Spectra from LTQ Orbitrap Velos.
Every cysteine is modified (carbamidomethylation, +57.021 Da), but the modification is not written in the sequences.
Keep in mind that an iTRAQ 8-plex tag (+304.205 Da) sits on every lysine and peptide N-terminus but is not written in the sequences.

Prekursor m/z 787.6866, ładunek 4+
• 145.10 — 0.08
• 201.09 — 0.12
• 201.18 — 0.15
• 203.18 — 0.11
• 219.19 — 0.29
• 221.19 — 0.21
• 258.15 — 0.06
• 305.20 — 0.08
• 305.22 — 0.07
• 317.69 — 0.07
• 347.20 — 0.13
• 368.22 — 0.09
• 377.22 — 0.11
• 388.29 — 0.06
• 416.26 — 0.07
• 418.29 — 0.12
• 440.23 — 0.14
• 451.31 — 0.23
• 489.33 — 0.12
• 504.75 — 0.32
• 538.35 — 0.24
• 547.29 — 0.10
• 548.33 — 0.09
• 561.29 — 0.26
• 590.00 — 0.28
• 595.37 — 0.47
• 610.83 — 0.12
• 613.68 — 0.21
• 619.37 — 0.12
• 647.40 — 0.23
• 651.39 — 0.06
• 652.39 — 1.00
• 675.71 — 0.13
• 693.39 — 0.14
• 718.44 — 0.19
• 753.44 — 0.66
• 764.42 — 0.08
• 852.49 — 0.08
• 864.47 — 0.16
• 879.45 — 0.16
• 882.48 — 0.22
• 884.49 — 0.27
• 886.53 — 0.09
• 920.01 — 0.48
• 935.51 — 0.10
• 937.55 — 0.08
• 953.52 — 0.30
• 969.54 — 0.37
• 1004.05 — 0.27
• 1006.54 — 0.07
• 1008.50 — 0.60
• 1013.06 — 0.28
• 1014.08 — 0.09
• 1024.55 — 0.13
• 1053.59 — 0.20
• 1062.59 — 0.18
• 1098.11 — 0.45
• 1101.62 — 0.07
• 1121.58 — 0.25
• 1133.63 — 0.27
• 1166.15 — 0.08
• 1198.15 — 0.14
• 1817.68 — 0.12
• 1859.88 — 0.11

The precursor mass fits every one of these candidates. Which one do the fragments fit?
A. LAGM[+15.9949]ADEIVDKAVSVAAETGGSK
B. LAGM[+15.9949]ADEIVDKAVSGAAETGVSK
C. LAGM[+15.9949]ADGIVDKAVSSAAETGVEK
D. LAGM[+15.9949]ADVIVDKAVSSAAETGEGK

Option A, LAGM[+15.9949]ADEIVDKAVSVAAETGGSK. In terms of matched b and y ions, the counts are 25 for A, 14 for B, 6 for C and 6 for D.

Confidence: very high
Fragment ions:
int AE: 201.09
int AVS: 258.15
tag ion: 305.22
y4-H2O(2+): 317.69
y5-H2O(2+): 368.22
y5(2+): 377.22
b1: 418.29
y1: 451.31
b2: 489.33
y2: 538.35
int DK: 548.33
y3: 595.37
int DKA: 619.37
int VDK: 647.40
y4: 652.39
b4: 693.39
int VDKA: 718.44
y5: 753.44
b5: 764.42
y6-H2O: 864.47
b6: 879.45
y6: 882.48
b11(2+): 884.49
b12(2+): 920.01
y7-H2O: 935.51
y7: 953.52
b13(2+): 969.54
b14-H2O(2+): 1004.05
y8-H2O: 1006.54
b7: 1008.50
b14(2+): 1013.06
y15(2+): 1014.08
y8: 1024.55
b15-H2O(2+): 1053.59
b15(2+): 1062.59
b16(2+): 1098.11
b8: 1121.58
b17(2+): 1133.63
b18(2+): 1198.15